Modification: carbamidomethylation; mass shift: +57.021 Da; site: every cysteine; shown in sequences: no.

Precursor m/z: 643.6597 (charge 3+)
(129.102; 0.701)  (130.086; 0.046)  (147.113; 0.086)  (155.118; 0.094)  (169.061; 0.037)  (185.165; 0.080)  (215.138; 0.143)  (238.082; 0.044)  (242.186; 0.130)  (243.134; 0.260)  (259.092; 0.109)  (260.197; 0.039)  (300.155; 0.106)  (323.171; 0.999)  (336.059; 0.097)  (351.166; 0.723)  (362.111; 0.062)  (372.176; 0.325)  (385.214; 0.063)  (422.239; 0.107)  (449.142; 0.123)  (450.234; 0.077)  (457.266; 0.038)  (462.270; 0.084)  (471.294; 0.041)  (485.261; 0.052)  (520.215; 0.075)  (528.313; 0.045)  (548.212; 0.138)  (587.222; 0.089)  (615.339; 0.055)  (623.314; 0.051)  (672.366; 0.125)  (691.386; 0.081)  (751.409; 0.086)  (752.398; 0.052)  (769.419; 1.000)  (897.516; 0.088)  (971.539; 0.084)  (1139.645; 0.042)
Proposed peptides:
* [-17.0265]-QGS[+79.9663]LVLEELKPGSGPNLK, 0.99
Mods: cyclisation to pyroglutamate on the N-terminus and phosphorylation on S3
Formula: C82H138N21O30P
Calculated monoisotopic mass: 1927.9656 Da
Precursor mass error: -4.3 ppm
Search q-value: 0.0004
From protein: Leukosialin (Spn, P15702)
Observed mass: 1927.957 Da
Order not fixed by the main ion series: Q1-G2, L6-E7, E8-L9, P15-N16
Fragment ions:
129.10 y(1)-H2O
130.09 y(1)-NH3
147.11 y(1)
169.06 b(2)
215.14 int LE-CO
238.08 b(3)-H3PO4
242.19 y(2)-H2O
243.13 int LE
259.09 int EE
260.20 y(2)
336.06 b(3)
351.17 b(4)-H3PO4
372.18 int LEE
385.21 y(8) 2+
449.14 b(4)
450.23 b(5)-H3PO4
471.29 y(4)
485.26 int LEEL
520.22 a(5)
528.31 y(5)
548.21 b(5)
615.34 y(6)
672.37 y(7)
691.39 y(13) 2+
751.41 y(8)-H2O
752.40 y(8)-NH3
769.42 y(8)
897.52 y(9)
1139.65 y(11)

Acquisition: The sample comes from Mus musculus. CD11b+ bone marrow cells lysed in 8 M urea with phosphatase inhibitors; 110 µg protein trypsin-digested; desalting and TiO2 phosphopeptide enrichment on AssayMAP Bravo; nanoLC (60 min gradient) on Q Exactive Plus, data-dependent top15. Proteolytic enzyme: trypsin.